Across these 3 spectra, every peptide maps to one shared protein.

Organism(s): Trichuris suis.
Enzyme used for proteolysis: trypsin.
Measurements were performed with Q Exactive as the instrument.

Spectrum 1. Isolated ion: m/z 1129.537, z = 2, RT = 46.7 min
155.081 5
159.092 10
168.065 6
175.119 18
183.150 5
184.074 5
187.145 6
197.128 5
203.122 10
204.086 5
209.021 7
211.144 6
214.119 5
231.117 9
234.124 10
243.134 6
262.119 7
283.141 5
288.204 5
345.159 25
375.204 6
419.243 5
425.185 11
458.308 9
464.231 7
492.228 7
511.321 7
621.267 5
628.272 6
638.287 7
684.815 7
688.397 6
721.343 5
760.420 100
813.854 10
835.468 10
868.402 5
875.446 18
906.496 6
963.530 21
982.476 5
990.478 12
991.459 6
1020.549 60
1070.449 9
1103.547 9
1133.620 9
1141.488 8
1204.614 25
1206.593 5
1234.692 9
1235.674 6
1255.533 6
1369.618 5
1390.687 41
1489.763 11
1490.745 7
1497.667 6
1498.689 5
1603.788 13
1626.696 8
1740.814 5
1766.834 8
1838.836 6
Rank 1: MVNFYNVWTIDDPLMIMR
Reliability: probable, 90%
Not ruled out: none
Ion assignments: [(175.119, "y1"), (419.243, "y3"), (760.420, "y6"), (875.446, "y7"), (990.478, "y8"), (1103.547, "y9"), (1204.614, "y10"), (1390.687, "y11"), (1489.763, "y12"), (1603.788, "y13"), (1766.834, "y14"), (231.117, "b2"), (345.159, "b3"), (492.228, "b4"), (868.402, "b7"), (1498.689, "b12"), (203.122, "a2"), (464.231, "a4"), (183.150, "int. PL-28"), (211.144, "int. PL"), (214.119, "int. VN"), (234.124, "int. NF-28"), (262.119, "int. NF"), (425.185, "int. NFY"), (159.092, "immonium W")]

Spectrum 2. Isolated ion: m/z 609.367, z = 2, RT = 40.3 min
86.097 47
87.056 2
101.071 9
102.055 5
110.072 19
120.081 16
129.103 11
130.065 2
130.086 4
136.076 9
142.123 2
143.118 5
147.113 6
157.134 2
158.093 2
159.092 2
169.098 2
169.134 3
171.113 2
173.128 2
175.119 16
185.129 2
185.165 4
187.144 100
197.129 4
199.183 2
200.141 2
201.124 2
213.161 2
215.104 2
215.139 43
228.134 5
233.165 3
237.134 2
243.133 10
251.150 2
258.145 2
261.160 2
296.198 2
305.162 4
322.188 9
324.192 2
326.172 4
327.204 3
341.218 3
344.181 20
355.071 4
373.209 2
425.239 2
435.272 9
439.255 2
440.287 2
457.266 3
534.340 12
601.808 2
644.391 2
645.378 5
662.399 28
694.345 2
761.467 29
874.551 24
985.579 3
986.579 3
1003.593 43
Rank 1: TLELVQVIFR
Reliability: confident, 99%
Not ruled out: none
Ion assignments: [(175.119, "y1"), (322.188, "y2"), (435.272, "y3"), (534.340, "y4"), (662.399, "y5"), (761.467, "y6"), (874.551, "y7"), (1003.593, "y8"), (215.139, "b2"), (344.181, "b3"), (457.266, "b4"), (158.093, "y1-17"), (305.162, "y2-17"), (645.378, "y5-17"), (985.579, "y8-18"), (197.129, "b2-18"), (326.172, "b3-18"), (439.255, "b4-18"), (187.144, "a2"), (185.165, "int. LV-28"), (200.141, "int. VQ-28"), (213.161, "int. LV"), (228.134, "int. VQ"), (233.165, "int. IF-28"), (243.133, "int. LE"), (261.160, "int. IF"), (327.204, "int. VQV"), (341.218, "int. LVQ"), (440.287, "int. LVQV"), (86.097, "immonium L/I"), (101.071, "immonium Q"), (102.055, "immonium E"), (120.081, "immonium F"), (986.579, "y8-18 iso1")]

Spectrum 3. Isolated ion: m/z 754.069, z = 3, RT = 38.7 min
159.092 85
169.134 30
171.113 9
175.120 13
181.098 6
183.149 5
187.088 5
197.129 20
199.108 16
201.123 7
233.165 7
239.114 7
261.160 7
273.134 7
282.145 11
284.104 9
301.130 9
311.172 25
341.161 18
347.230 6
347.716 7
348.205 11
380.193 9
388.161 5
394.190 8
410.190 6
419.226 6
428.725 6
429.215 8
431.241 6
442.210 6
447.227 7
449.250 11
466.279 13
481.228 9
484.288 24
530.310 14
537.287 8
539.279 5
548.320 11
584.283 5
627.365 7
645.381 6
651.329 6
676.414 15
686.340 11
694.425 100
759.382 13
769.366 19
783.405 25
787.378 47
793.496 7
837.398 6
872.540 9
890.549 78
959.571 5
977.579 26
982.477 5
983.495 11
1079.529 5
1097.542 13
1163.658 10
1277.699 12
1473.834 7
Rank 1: TPTFPGWPVNWSPVPIHTVK
Reliability: confident, 99%
Not ruled out: none
Ion assignments: [(347.230, "y3"), (484.288, "y4"), (694.425, "y6"), (347.716, "y6^2+"), (793.496, "y7"), (890.549, "y8"), (977.579, "y9"), (1163.658, "y10"), (1277.699, "y11"), (1473.834, "y13"), (199.108, "b2"), (447.227, "b4"), (787.378, "b7"), (983.495, "b9"), (1097.542, "b10"), (466.279, "y4-18"), (676.414, "y6-18"), (872.540, "y8-18"), (959.571, "y9-18"), (181.098, "b2-18"), (282.145, "b3-18"), (429.215, "b4-18"), (769.366, "b7-18"), (1079.529, "b10-18"), (171.113, "a2"), (419.226, "a4"), (759.382, "a7"), (169.134, "int. PV-28"), (197.129, "int. PV"), (201.123, "int. TV"), (239.114, "int. HT"), (273.134, "int. NW-28"), (301.130, "int. NW"), (311.172, "int. PVN"), (341.161, "int. PGW"), (348.205, "int. PIH"), (388.161, "int. NWS"), (449.250, "int. PIHT"), (537.287, "int. PGWPV"), (548.320, "int. PIHTV"), (584.283, "int. PVNWS"), (651.329, "int. PGWPVN"), (159.092, "immonium W")]

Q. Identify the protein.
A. acid phosphatase (M513_00061, A0A085MNV2).

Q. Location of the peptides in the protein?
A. TLELVQVIFR (56-65), TPTFPGWPVNWSPVPIHTVK (157-176), MVNFYNVWTIDDPLMIMR (227-244).

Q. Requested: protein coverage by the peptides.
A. The covered part amounts to 48 of 455 residues (11%).